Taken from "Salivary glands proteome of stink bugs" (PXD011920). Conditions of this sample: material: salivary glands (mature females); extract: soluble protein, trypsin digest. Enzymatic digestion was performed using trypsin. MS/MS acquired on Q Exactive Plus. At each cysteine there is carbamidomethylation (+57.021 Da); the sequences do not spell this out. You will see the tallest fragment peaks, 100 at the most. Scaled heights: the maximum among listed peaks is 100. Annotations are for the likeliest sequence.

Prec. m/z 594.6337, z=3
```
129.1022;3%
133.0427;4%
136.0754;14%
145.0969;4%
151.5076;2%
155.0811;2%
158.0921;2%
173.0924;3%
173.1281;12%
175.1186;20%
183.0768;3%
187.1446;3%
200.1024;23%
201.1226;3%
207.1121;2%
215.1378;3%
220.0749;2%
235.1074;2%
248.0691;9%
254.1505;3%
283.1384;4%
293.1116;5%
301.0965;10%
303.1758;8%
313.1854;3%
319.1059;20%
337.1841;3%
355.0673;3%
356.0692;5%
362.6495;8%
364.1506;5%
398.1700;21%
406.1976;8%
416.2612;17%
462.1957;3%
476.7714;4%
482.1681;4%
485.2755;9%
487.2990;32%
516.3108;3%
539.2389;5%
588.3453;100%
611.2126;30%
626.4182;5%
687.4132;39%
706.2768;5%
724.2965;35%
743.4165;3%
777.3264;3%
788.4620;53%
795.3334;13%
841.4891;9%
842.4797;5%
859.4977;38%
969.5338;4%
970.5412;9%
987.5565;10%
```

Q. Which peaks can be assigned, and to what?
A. 133.04: a1; 136.08: imm(Y); 145.10: internal AT-CO; 155.08: internal AT-H2O; 158.09: y1-NH3; 173.09: internal AT; 173.13: internal TV-CO; 175.12: y1; 200.10: internal AQ; 201.12: internal TV; 207.11: internal AY-CO; 220.07: a2; 235.11: internal AY; 248.07: b2; 293.11: internal YE; 301.10: b3-H2O; 303.18: y2; 313.19: internal IAQ; 319.11: b3; 364.15: internal AYE; 406.20: internal YEI; 416.26: y3; 482.17: b4; 485.28: y9-H2O 2+; 487.30: y4; 588.35: y5; 611.21: b5; 687.41: y6; 724.30: b6; 777.33: b7-H2O; 788.46: y7; 795.33: b7; 841.49: y8-H2O; 842.48: y8-NH3; 859.50: y8; 987.56: y9

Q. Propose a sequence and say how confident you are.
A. {"CSAYEIAQATVTALQR": "very high"}

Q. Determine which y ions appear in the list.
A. y1, y2, y3, y4, y5, y6, y7, y8 and y9.

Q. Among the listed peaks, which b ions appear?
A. b2, b3, b4, b5, b6 and b7.

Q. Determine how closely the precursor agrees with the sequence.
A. Calculation gives m/z 594.6332, hence an error of +0.8 ppm.